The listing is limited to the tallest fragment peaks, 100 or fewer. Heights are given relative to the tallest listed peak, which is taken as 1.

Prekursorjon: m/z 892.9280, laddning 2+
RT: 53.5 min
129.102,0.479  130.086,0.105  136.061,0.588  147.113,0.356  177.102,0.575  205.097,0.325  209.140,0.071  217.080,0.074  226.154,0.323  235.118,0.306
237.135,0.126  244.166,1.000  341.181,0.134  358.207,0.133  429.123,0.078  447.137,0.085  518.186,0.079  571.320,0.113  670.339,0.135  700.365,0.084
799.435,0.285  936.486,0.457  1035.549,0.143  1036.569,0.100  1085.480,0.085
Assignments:
- 147.113: y1+
- 244.166: y2+
- 358.207: y3+
- 571.320: y6+
- 700.365: y7+
- 799.435: y8+
- 936.486: y9+
- 1035.549: y10+
- 205.097: b2+
- 1085.480: b10+
- 129.102: y1-H2O+
- 130.086: y1-NH3+
- 226.154: y2-H2O+
- 341.181: y3-NH3+
- 518.186: b5-H2O+
- 177.102: a2+
- 209.140: internal-VH-CO
- 217.080: internal-TD
- 237.135: internal-VH
- 447.137: internal-TDDD
Match: GFTDDDVVHVEGGVNPK 0.99
Elemental formula: C77H117N21O28; Theoretical neutral mass: 1783.8377 Da; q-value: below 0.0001; Order not fixed by the main ion series: G1-F2, T3-V7, G12-V14

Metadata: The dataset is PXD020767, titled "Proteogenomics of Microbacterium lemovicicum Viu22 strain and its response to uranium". Biological source: Microbacterium sp. LEw-1055. Sample details: strain: Viu22. The protease here was trypsin. Data were collected on Q Exactive HF.